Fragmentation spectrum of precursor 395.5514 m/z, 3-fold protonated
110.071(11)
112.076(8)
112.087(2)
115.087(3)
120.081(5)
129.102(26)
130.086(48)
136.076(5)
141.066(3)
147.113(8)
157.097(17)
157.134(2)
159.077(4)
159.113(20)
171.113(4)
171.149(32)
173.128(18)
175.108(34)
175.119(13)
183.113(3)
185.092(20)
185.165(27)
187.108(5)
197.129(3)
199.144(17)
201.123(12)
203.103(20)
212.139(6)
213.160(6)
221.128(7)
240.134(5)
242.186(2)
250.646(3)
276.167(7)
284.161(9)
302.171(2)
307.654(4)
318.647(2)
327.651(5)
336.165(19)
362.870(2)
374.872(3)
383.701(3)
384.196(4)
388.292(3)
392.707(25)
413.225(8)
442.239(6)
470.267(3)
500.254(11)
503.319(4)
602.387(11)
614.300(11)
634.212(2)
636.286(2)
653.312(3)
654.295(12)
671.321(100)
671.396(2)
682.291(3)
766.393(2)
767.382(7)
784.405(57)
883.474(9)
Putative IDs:
* TTVVIGNSHTR (confidence 99%)
PTMs: none | Chemical formula: C49H85N17O17 | Monoisotopic mass: 1183.6309 Da | Error: +1.2 ppm | Backbone bonds with an ion: 9 of 10 | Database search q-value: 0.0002 | Order not shown by the fragments: none
Labelled peaks: 110.071 (imm. H), 112.087 (imm. R-NH3), 171.113 (int IG), 171.149 (int VV-CO), 173.128 (int TV-CO), 175.108 (a2), 175.119 (y1), 183.113 (int TV-H2O), 185.092 (b2-H2O), 185.165 (int VI-CO), 199.144 (int VV), 201.123 (int TV), 203.103 (b2), 213.160 (int VI), 276.167 (y2), 284.161 (b3-H2O), 302.171 (b3), 307.654 (y5++), 327.651 (y6-NH3++), 336.165 (y6++), 383.701 (y7-H2O++), 384.196 (y7-NH3++), 392.707 (y7++), 413.225 (y3), 442.239 (y8++), 500.254 (y4), 614.300 (y5), 653.312 (y6-H2O), 654.295 (y6-NH3), 671.321 (y6), 766.393 (y7-H2O), 767.382 (y7-NH3), 784.405 (y7), 883.474 (y8)

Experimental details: The proteins had been digested by trypsin. MS/MS on Orbitrap Exploris 480, fragmentation by HCD.